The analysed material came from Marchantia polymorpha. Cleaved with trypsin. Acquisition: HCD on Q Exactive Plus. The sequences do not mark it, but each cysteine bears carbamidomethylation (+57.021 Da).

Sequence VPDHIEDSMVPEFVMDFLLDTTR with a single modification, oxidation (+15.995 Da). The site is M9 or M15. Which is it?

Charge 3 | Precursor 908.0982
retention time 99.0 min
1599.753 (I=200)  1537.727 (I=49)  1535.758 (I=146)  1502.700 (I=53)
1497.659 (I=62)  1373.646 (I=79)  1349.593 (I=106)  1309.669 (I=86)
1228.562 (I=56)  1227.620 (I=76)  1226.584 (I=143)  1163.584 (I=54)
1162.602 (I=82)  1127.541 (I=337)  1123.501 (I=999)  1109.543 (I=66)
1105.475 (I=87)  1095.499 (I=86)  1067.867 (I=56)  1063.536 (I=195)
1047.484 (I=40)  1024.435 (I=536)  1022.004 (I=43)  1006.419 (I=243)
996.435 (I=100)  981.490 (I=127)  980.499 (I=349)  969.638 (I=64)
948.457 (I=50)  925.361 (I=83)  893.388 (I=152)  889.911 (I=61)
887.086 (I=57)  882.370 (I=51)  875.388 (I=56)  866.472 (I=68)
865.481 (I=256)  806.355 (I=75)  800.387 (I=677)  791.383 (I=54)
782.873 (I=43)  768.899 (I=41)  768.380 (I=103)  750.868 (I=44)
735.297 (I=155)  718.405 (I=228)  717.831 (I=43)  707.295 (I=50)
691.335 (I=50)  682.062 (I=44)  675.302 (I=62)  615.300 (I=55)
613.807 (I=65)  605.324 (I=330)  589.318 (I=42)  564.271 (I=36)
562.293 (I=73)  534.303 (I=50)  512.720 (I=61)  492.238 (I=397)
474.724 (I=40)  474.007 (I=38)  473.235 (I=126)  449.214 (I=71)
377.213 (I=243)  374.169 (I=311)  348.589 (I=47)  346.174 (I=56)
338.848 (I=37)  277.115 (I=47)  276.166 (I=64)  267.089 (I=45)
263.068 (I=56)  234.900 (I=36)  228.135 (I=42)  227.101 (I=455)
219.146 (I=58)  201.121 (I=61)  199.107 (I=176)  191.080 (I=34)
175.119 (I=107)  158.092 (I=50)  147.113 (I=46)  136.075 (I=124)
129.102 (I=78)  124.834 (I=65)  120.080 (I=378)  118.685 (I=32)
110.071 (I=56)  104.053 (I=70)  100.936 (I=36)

M15, not M9, is consistent with y13²⁺ at 800.387, b9 at 1024.435 and b10 at 1123.501. The site turns out to be M15: VPDHIEDSMVPEFVM[Oxidation]DFLLDTTR.

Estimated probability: 99%
Assigned peaks: {"imm. M": 104.053, "imm. H": 110.071, "imm. F": 120.080, "y1-NH3": 158.092, "y1": 175.119, "int PE-CO": 199.107, "int PE": 227.101, "int M[Oxidation]D": 263.068, "y2": 276.166, "int EF": 277.115, "b6²⁺": 346.174, "int PEF": 374.169, "y3": 377.213, "b4": 449.214, "int VPEF": 473.235, "y4": 492.238, "b9²⁺": 512.720, "a5": 534.303, "b5": 562.293, "y9²⁺": 564.271, "y5": 605.324, "y10²⁺": 613.807, "b12²⁺": 675.302, "b6": 691.335, "int PDHIED": 707.295, "y6": 718.405, "int PEFVM[Oxidation]D": 735.297, "y13-H2O²⁺": 791.383, "y13²⁺": 800.387, "b7": 806.355, "y7": 865.481, "b8-H2O": 875.388, "b8": 893.388, "y8": 980.499, "a9": 996.435, "b9-H2O": 1006.419, "b9": 1024.435, "y9-CH4SO": 1063.536, "b10-H2O": 1105.475, "y9-H2O": 1109.543, "b10": 1123.501, "y9": 1127.541, "y10-CH4SO": 1162.602, "y10": 1226.584, "y11-CH4SO": 1309.669, "b12": 1349.593, "y11": 1373.646, "y12": 1502.700, "y13-CH4SO": 1535.758, "y13": 1599.753}